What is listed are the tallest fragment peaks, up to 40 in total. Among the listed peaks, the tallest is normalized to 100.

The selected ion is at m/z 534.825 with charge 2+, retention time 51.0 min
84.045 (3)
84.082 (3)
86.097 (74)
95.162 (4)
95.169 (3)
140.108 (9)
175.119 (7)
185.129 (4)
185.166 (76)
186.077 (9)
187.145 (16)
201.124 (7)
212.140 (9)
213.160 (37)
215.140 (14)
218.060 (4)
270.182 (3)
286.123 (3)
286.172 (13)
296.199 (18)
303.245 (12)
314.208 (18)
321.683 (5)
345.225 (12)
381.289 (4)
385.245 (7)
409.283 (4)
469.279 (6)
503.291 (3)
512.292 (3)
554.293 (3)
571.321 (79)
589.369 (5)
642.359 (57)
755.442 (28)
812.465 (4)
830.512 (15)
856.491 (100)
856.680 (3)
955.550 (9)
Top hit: IVTLAPELGR (99%)
PTMs: none; Calculated mass: 1067.6339 Da; Cleavages seen: 6 of 9; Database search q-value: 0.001; Stretches of unproven order: I1-V2, P6-E7, L8-G9
Ions assigned: y1 = 175.119; y3 = 345.225; y5 = 571.321; y6 = 642.359; y6^2+ = 321.683; y7 = 755.442; y8 = 856.491; b2 = 213.160; b3 = 314.208; y5-17 = 554.293; y9-18^2+ = 469.279; b3-18 = 296.199; b4-18 = 409.283; a2 = 185.166; internal LA = 185.129; internal TL-28 = 187.145; internal VT = 201.124; internal TL = 215.140; internal VTLA = 385.245; imm. E-18 = 84.045; imm. L/I = 86.097

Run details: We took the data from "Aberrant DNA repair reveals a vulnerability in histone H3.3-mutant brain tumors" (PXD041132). The sample was prepared from Homo sapiens. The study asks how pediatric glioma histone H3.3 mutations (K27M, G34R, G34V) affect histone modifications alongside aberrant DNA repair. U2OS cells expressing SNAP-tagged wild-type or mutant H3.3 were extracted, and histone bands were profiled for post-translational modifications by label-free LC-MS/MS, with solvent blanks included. Conditions of this sample: strain: U2OS; material: cells (histone gel bands from total extract). Digestion: trypsin. Instrument: Q Exactive HF, HCD.